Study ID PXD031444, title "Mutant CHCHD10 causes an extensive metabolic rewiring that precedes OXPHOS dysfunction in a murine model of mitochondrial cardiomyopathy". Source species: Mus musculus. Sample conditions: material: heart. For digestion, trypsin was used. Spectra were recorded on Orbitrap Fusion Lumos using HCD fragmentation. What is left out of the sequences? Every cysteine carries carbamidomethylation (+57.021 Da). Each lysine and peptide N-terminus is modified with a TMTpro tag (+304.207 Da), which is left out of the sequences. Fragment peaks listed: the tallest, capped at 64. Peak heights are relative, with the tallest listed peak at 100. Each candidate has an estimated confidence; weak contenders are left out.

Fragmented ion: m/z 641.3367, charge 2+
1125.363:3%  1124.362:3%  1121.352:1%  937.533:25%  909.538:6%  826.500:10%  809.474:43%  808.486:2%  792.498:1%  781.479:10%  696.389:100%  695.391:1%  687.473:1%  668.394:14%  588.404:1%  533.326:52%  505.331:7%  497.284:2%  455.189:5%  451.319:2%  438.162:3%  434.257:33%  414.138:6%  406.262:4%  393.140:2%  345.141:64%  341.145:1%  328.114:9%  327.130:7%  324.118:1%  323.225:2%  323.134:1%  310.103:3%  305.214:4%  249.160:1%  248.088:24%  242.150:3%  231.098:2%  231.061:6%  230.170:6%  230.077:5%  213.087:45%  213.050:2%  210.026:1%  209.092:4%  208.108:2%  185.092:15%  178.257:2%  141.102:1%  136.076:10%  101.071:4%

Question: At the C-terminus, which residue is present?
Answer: It is asparagine (N).

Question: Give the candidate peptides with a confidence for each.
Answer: Q[Deamidated]VYIQPDN, 99%

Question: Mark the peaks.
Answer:
101.071,Q immonium
136.076,Y immonium
185.092,int PD-CO
213.087,int PD
230.077,y2-H2O
231.061,y2-NH3
242.150,int IQ
248.088,y2
305.214,intact tag
327.130,y3-H2O
328.114,y3-NH3
341.145,int QPD
345.141,y3
406.262,a1
434.257,b1
455.189,y4-H2O
505.331,a2
533.326,b2
668.394,a3
696.389,b3
781.479,a4
809.474,b4
909.538,a5
937.533,b5

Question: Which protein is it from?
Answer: F-actin-capping protein subunit beta (Capzb, P47757), residues 270 to 277.

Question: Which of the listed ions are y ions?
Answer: y2 and y3.

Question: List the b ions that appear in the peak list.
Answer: b1, b2, b3, b4 and b5.

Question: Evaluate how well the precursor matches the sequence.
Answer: Calculated m/z: 641.3359; error: +1.2 ppm.